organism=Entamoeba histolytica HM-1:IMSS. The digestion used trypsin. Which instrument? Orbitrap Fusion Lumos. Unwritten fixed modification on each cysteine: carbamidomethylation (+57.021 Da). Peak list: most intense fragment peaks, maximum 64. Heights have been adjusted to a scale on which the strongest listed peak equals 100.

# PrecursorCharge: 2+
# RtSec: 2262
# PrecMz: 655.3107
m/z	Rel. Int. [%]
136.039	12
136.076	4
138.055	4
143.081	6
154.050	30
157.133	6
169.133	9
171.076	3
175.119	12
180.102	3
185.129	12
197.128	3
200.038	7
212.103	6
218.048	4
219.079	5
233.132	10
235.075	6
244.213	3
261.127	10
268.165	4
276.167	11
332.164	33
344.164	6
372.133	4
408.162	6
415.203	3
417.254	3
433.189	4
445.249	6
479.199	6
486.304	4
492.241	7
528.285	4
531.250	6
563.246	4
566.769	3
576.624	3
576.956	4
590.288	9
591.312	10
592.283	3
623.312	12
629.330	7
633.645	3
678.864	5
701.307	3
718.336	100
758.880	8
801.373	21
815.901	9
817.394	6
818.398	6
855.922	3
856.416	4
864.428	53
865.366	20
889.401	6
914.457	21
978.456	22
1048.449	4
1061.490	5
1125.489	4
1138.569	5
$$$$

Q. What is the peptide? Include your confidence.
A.
1) LAM(ox)IM(ox)PETSER (99%)

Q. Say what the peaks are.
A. 157.133: a2, 175.119: y1, 185.129: b2, 268.165: b3-CH4SO, 332.164: b3, 408.162: int(M(ox)IM(ox)), 417.254: a4, 433.189: y7^2+, 445.249: b4, 479.199: int(AM(ox)IM(ox)), 492.241: y4, 528.285: b5-CH4SO, 531.250: y9-CH4SO^2+, 563.246: y9^2+, 592.283: b5, 623.312: parent-CH4SO^2+, 701.307: y6-NH3, 718.336: y6, 801.373: y7-CH4SO, 865.366: y7, 914.457: y8-CH4SO, 978.456: y8, 1061.490: y9-CH4SO, 1125.489: y9

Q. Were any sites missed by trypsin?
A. Missed sites: 0.